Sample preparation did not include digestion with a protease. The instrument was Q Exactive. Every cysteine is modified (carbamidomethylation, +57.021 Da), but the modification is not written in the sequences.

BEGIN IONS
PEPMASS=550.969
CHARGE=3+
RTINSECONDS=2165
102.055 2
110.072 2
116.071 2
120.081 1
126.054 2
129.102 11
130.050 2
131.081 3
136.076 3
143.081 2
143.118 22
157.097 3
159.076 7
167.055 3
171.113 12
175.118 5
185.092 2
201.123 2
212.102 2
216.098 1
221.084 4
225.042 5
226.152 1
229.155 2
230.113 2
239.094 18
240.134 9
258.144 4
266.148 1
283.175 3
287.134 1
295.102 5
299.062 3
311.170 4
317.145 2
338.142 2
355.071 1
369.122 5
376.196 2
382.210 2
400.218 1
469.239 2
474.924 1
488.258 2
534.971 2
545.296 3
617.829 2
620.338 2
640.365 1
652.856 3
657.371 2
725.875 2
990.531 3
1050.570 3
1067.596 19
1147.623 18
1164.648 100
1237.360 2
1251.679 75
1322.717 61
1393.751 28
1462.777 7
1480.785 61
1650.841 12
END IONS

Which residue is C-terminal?
R (arginine).

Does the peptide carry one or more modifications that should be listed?
No, nothing to report.

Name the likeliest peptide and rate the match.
{"GLSAASPPLAETGAPRR": "very high"}

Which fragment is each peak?
y11	1164.65
y12	1251.68
y15	1480.79
y13	1322.72
y14	1393.75
a2	143.12
y10	1067.60
y11-NH3	1147.62
b2	171.11
b3-H2O	240.13
y15-H2O	1462.78
internal-SA	159.08
y1	175.12
b3	258.14
b4-H2O	311.17
internal-SA-CO	131.08
y13-H2O^2	652.86
y10-NH3	1050.57
internal-SP-CO	157.10
precursor-NH3^3	545.30
internal-SAA	230.11
internal-SP	185.09
b5-H2O	382.21
y12-NH3^2	617.83
internal-AA	143.08
internal-SAAS	317.15
internal-SAA-H2O	212.10
b6-H2O	469.24
E immonium	102.06
internal-LS	201.12
b5	400.22

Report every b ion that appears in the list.
b2, b3 and b5.

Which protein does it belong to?
ProSAAS (PCSK1N, Q9UHG2, Homo sapiens), residues 42 to 58.

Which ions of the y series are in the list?
y1, y10, y11, y12, y13, y14 and y15.